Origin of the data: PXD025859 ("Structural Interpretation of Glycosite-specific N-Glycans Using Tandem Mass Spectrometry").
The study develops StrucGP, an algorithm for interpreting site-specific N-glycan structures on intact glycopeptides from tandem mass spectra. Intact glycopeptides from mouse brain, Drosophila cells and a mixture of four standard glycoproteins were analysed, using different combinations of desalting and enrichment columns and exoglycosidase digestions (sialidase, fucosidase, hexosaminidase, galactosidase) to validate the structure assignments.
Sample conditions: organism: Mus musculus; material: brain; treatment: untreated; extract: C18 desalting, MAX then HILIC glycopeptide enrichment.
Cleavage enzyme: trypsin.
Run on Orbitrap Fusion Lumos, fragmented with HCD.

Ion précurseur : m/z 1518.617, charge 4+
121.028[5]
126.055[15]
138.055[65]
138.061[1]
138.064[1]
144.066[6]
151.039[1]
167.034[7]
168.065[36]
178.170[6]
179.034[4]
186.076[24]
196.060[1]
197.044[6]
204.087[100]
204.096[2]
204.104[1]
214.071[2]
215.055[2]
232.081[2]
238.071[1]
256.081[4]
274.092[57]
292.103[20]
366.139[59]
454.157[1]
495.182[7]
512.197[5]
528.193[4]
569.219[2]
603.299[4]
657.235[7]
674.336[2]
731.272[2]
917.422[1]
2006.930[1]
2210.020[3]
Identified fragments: no assignments
Interpretation: not identified
Precursor neutral mass: 6070.439 Da